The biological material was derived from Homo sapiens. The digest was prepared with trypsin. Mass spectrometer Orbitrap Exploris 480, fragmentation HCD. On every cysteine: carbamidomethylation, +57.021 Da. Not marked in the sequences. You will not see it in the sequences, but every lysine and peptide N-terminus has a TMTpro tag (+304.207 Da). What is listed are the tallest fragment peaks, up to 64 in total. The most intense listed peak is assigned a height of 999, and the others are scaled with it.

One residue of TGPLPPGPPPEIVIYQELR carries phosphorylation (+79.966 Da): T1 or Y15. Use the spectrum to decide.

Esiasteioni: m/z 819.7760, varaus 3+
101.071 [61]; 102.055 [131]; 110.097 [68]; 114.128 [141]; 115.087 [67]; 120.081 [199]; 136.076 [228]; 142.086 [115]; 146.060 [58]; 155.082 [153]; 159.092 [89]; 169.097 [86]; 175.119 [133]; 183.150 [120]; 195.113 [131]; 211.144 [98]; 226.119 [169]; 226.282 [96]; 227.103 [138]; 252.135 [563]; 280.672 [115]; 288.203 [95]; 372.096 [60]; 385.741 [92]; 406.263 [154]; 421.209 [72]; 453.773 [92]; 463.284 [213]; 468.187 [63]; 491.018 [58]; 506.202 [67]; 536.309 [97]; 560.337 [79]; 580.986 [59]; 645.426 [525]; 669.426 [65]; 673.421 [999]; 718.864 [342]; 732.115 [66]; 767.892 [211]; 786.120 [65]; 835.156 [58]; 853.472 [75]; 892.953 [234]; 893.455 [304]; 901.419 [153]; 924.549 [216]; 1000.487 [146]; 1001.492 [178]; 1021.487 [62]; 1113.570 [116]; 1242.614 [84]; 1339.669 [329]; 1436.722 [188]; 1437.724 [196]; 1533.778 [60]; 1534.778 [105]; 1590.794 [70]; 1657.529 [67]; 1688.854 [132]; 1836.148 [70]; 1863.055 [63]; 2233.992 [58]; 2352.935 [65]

Ion evidence (b4 at 673.421, y11++ at 718.864 and y10 at 1339.669) fits Y15, not T1. The modification is located at Y15, i.e. TGPLPPGPPPEIVIY[Phospho]QELR.

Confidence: firm, 99%
Peak labels:
175.119 → y1
288.203 → y2
901.419 → y6
1000.487 → y7
1113.570 → y8
1242.614 → y9
1339.669 → y10
1436.722 → y11
718.864 → y11++
1533.778 → y12
1590.794 → y13
892.953 → y15++
406.263 → b1
463.284 → b2
560.337 → b3
673.421 → b4
924.549 → b7
645.426 → a4
155.082 → int GP
183.150 → int PL-CO
195.113 → int PP
211.144 → int PL
227.103 → int PE
252.135 → int PPG
372.096 → int Y[Phospho]Q
421.209 → int PPPE
536.309 → int PPEIV
101.071 → Q immonium
102.055 → E immonium
136.076 → Y immonium
893.455 → y15++ isotope
1001.492 → y7 isotope
1437.724 → y11 isotope
1534.778 → y12 isotope